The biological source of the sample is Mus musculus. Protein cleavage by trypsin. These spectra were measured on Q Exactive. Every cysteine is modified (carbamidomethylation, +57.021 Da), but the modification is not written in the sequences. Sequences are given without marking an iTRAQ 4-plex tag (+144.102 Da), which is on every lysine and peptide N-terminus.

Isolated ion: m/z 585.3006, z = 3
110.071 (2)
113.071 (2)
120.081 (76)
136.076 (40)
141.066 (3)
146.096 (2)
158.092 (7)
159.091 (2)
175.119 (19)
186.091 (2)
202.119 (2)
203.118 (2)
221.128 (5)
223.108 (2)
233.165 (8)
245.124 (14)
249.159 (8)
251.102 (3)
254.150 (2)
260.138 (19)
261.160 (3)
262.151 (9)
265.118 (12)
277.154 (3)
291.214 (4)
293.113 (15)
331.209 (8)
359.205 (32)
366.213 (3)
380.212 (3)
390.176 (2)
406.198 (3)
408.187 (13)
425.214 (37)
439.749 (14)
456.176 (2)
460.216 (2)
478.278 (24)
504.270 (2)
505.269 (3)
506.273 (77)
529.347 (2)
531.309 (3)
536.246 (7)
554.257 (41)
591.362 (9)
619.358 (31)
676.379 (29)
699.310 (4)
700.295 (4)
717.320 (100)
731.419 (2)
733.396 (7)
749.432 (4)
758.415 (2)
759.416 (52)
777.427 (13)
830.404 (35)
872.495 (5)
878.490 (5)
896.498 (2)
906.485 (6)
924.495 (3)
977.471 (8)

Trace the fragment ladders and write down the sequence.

A neutral mass of 1752.880 Da follows from the precursor at m/z 585.3006 with charge 3+.

Here is the y series, read from the C-terminus and starting from water plus a proton (19.018):
y1 175.119: +156.101 = R
y2 262.151: +87.032 = S
y3 425.214: +163.063 = Y
y4 554.257: +129.043 = E
y5 717.320: +163.063 = Y
y6 830.404: +113.084 = L/I
y7 977.471: +147.067 = F
From the final y ion to the full peptide (MH+): 776.42 = a stretch that the mass alone does not identify

From the N-terminus, the b series, with one proton (1.007) as its origin:
b1 260.138: +259.131 = D with the terminal +144.10
b2 359.205: +99.067 = V
b3 506.273: +147.068 = F
b4 619.358: +113.085 = L/I
b5 676.379: +57.021 = G
b6 777.427: +101.048 = T
b7 924.495: +147.068 = F

Peptide match DVFLGTFLYEYSR; calc. mass 1752.884 Da. Note that the steps do not separate L from I.

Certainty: confident
Peaks accounted for:
120.081 imm(F)
136.076 imm(Y)
158.092 y1-NH3
175.119 y1
223.108 int YS-CO
233.165 int FL-CO
245.124 y2-NH3
249.159 int LY-CO
251.102 int YS
260.138 b1
261.160 int FL
262.151 y2
265.118 int YE-CO
277.154 int LY
293.113 int YE
331.209 a2
359.205 b2
406.198 int LYE
408.187 y3-NH3
425.214 y3
456.176 int YEY
478.278 a3
506.273 b3
536.246 y4-H2O
554.257 y4
591.362 a4
619.358 b4
676.379 b5
699.310 y5-H2O
700.295 y5-NH3
717.320 y5
749.432 a6
759.416 b6-H2O
777.427 b6
830.404 y6
896.498 a7
906.485 b7-H2O
924.495 b7
977.471 y7